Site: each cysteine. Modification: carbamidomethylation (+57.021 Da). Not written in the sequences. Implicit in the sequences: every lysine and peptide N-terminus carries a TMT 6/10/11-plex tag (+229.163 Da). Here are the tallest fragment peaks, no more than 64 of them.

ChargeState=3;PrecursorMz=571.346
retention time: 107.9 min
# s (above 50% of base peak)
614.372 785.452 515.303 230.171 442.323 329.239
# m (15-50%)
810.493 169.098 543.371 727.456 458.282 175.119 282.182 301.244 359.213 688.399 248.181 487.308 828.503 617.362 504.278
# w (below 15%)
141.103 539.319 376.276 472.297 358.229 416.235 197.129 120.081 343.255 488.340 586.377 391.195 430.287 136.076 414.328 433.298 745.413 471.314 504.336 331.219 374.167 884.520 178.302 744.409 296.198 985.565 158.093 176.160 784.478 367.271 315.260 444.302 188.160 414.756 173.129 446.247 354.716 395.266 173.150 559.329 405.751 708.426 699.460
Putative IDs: {"EGVVITVPAIISER": 0.99}
Intensity explained: 62% | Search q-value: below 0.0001
Explained peaks: [(141.10, "PA-CO internal"), (158.09, "y1-NH3"), (169.10, "PA internal"), (175.12, "y1"), (197.13, "VP internal"), (230.17, "cleaved tag"), (282.18, "PAI internal"), (331.22, "a1"), (359.21, "b1"), (374.17, "y3-NH3"), (391.20, "y3"), (395.27, "PAII internal"), (416.24, "b2"), (487.31, "a3"), (504.28, "y4"), (515.30, "b3"), (586.38, "a4"), (614.37, "b4"), (617.36, "y5"), (688.40, "y6"), (699.46, "a5"), (727.46, "b5"), (785.45, "y7"), (810.49, "b6-H2O"), (828.50, "b6"), (884.52, "y8"), (985.57, "y9")]

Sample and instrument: This sample is of Mus musculus origin. Conditions of this sample: material: spinal cord, Triton X-100 insoluble fraction; extract: 0.5% Triton X-100 insoluble fraction. Proteolysis was carried out with trypsin. Measured on Orbitrap Fusion Lumos.